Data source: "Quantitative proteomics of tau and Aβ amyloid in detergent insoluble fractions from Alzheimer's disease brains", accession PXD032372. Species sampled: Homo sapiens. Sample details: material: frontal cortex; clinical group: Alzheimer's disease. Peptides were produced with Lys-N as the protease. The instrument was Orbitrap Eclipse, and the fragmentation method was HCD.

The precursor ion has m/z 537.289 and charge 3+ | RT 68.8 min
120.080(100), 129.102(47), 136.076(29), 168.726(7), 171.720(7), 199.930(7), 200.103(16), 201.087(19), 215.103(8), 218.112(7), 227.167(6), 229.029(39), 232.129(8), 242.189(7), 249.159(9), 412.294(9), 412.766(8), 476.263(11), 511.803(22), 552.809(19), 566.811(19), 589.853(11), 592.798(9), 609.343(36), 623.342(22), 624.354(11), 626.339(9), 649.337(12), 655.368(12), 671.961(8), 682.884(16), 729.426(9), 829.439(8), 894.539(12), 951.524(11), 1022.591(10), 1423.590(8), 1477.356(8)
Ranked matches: {"KLGLQDGKEYLFQA": 0.90}
Explained intensity: 43%; Backbone bonds with an ion: 6 of 13; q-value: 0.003; Source protein: Spectrin beta chain, non-erythrocytic 2 (SPTBN2, O15020); Measured neutral mass: 1608.845 Da; Order not fixed by the main ion series: K1-L2, G3-L4, Q5-D6, G7-Y10, Q13-A14
Identified fragments:
| m/z | ion |
|---|---|
| 120.080 | imm(F) |
| 136.076 | imm(Y) |
| 623.342 | b11^2+ |
| 201.087 | y2-17 |
| 566.811 | b10^2+ |
| 200.103 | y2-18 |
| 655.368 | b6 |
| 951.524 | b9-18 |
| 476.263 | b9-18^2+ |
| 412.294 | b4 |
| 242.189 | b2 |
| 218.112 | y2 |